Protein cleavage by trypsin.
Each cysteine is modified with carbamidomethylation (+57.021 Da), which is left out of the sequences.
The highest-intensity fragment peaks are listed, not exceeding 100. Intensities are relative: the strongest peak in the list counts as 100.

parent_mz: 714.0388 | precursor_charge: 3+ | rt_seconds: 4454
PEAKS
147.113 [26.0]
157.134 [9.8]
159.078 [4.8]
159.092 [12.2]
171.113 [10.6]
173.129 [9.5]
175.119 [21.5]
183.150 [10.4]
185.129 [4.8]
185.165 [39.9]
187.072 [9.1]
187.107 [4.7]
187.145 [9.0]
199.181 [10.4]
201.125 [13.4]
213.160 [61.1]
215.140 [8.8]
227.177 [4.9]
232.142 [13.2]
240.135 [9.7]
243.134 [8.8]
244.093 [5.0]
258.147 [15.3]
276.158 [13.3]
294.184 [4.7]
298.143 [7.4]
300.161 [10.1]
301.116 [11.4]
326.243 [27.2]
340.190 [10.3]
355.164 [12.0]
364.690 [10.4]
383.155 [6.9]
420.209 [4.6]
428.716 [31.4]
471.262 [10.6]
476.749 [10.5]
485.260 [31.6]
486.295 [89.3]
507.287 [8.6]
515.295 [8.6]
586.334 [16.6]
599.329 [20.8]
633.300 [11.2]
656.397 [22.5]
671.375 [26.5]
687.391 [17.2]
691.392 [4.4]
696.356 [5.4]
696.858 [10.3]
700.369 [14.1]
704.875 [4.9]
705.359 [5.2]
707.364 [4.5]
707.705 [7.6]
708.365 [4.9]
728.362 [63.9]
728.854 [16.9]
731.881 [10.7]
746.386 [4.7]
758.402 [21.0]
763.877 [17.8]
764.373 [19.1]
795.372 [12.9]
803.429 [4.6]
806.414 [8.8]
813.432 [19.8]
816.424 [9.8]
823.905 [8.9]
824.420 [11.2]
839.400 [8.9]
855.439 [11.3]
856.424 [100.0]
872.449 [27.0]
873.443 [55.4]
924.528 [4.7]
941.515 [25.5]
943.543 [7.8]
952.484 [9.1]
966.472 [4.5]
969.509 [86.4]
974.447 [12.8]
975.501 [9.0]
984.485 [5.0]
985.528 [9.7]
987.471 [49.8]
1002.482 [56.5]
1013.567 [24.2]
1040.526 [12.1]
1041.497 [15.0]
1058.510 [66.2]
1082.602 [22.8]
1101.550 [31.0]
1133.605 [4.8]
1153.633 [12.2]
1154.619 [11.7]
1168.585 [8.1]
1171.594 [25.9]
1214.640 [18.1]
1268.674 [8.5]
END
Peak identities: y1 (147.113); internal LA-CO (157.134); internal AD-CO (159.078); internal LA (185.129); internal AD (187.072); internal IL-CO (199.181); internal LE-CO (215.140); internal IL (227.177); internal LE (243.134); y2-H2O (258.147); y2 (276.158); b5^2 (300.161); internal ADN (301.116); internal PIE (340.190); b6^2 (364.690); b7-NH3^2 (420.209); b7^2 (428.716); b8-NH3^2 (476.749); b8^2 (485.260); y4 (486.295); b5 (599.329); y6 (671.375); precursor-NH3^3 (708.365); b6 (728.362); y7 (758.402); b14^2 (763.877); b14^2 M+1 (764.373); b7-NH3 (839.400); b7 (856.424); y8 (872.449); a8 (941.515); b8-NH3 (952.484); b8 (969.509); y9 (987.471); y10-NH3 (1041.497); y10 (1058.510); b9 (1082.602); b10 (1153.633); y11 (1171.594); b11 (1268.674)
Interpretation: TRNNLEQILADNSGQPIEK - confident
Mods: none; Formula: C89H150N28O33; Monoisotopic mass: 2139.0920 Da; Precursor error: +1.2 ppm; Intensity explained: 54%; Backbone bonds with an ion: 13 of 18; Neutral mass: 2139.095 Da; Residues the ladder does not order: T1-L5, P16-I17